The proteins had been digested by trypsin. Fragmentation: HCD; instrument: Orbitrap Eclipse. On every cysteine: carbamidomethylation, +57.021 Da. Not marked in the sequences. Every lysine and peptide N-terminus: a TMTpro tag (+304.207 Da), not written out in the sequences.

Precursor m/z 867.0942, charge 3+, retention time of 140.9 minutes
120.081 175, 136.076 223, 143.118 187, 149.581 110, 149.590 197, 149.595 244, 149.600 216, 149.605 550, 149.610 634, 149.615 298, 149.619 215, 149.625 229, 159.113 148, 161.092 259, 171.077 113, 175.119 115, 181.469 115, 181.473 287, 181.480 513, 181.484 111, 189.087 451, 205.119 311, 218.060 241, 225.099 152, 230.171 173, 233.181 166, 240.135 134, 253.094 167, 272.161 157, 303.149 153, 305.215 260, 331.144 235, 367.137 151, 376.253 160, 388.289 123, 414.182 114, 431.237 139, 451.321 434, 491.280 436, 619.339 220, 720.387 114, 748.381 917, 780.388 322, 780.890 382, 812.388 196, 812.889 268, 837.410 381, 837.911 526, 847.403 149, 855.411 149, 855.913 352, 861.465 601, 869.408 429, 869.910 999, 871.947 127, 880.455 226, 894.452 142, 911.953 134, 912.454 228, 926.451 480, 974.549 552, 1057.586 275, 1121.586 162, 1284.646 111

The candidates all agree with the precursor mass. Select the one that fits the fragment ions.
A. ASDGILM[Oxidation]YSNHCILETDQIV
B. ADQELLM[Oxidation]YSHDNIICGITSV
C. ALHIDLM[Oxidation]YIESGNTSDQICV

B, peptide ADQELLM[Oxidation]YSHDNIICGITSV. b and y ions matched to peaks: 2 for A, 13 for B and 1 for C.

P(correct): 99%
Labelled peaks: imm(Y) at 136.076 | y2 at 205.119 | internal-GIT at 272.161 | whole tag at 305.215 | internal-ICG at 331.144 | internal-HDN at 367.137 | b1 at 376.253 | b2 at 491.280 | b3 at 619.339 | a4 at 720.387 | b4 at 748.381 | b11++ at 812.388 | b11++ iso1 at 812.889 | y15-CH4SO++ at 837.911 | b5 at 861.465 | b12++ at 869.408 | y15++ at 869.910 | y16-CH4SO++ at 894.452 | y16++ at 926.451 | b6 at 974.549 | b7-CH4SO at 1057.586 | b7 at 1121.586 | b8 at 1284.646